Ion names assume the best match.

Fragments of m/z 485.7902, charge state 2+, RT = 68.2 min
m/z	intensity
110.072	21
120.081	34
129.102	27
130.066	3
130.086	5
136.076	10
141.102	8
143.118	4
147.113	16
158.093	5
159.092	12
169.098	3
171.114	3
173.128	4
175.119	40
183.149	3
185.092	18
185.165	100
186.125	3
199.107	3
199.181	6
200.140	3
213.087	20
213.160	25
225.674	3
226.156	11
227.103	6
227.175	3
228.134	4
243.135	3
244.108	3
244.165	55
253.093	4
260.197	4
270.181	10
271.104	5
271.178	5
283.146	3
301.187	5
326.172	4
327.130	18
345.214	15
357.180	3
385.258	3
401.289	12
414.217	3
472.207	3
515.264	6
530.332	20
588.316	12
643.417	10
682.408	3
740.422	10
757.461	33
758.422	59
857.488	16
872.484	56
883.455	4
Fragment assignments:
147.113,y1+
244.165,y2+
345.214,y3+
588.316,y5+
758.422,y7+
857.488,y8+
213.160,b2+
270.181,b3+
129.102,y1-H2O+
130.086,y1-NH3+
226.156,y2-H2O+
185.165,a2+
143.118,internal GL-CO
171.114,internal GL
199.107,internal TP
228.134,internal GLG
244.108,internal GW
414.217,internal GLGW
159.092,imm W
Potential peptides:
  LVGLGWTPK 99%
Chemical formula: C47H75N11O11
Matched intensity: 49%
Backbone bonds with an ion: 7 of 8
Neutral mass: 969.566 Da
Order not fixed by the main ion series: G5-W6

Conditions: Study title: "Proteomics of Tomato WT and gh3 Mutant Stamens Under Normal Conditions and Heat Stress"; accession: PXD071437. The sample was sourced from Solanum lycopersicum. Sample conditions: strain: Micro-Tom; material: stamens from 10 mm floral buds. Digestion: trypsin. Which instrument? Q Exactive.